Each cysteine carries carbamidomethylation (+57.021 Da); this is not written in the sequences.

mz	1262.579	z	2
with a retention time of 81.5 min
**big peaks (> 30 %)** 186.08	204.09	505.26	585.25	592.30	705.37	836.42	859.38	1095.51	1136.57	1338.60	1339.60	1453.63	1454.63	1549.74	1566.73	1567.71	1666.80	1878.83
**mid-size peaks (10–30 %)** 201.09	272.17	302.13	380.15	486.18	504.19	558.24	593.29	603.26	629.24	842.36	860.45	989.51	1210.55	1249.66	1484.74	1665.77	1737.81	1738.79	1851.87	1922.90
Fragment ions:
201.09 → b2
302.13 → b3
486.18 → b5-H2O
504.19 → b5
505.26 → y5
585.25 → b6-H2O
592.30 → y6
603.26 → b6
705.37 → y7
836.42 → y8
842.36 → b9-NH3
859.38 → b9
1095.51 → y10
1210.55 → y11
1338.60 → y13
1339.60 → y13 isotope
1453.63 → y14
1454.63 → y14 isotope
1566.73 → y15
1665.77 → y16
Putative peptide: AETSDVANAVLDGADCVMLSGETAK
Est. probability: 99%
Mods: only the fixed ones
Theoretical neutral mass: 2523.1469 Da
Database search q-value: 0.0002
Source protein: Pyruvate kinase (DPMN_181123, A0A9D4I507)
Protein's organism: Dreissena polymorpha
Measured neutral mass: 2523.143 Da

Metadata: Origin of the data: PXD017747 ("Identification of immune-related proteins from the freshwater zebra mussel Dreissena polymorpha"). The sample was taken from Dreissena polymorpha. Proteolysis was carried out with trypsin. Data were collected on Q Exactive HF.